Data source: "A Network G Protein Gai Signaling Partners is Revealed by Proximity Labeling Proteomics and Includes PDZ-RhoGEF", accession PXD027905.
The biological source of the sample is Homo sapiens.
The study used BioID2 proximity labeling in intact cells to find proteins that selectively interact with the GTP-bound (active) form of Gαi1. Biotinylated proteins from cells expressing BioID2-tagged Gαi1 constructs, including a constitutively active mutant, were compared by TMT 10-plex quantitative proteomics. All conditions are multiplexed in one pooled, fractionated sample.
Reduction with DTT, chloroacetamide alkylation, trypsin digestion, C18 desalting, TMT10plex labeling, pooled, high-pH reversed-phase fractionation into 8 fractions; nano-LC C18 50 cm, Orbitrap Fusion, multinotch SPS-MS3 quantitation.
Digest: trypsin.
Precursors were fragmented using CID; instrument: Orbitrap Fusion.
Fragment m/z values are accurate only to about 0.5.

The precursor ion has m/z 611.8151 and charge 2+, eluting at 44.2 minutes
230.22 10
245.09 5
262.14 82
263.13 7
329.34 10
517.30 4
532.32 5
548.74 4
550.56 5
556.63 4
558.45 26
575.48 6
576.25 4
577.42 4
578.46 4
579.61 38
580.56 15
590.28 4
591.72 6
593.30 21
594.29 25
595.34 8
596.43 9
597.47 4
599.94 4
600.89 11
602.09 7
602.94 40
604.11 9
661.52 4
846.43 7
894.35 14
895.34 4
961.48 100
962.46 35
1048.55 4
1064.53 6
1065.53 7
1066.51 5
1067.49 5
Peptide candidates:
  [+229.1629]-VSTSGGQDSR (very strong, 99%)
Modifications: a TMT 6/10/11-plex tag on the N-terminus
Explained intensity: 53%
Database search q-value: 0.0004
From protein: Tyrosine-protein kinase receptor Tie-1 (TIE1, P35590)
Position in protein: 428-437
Observed mass: 1221.616 Da
Residues the ladder does not order: S2-T3, S4-Q7
Labelled peaks: 245.09 y2-NH3, 262.14 y2, 329.34 b1, 517.30 b3, 602.94 p-H2O++, 846.43 b7, 894.35 y9, 895.34 y9 iso1, 961.48 b8, 962.46 b8 iso1, 1048.55 b9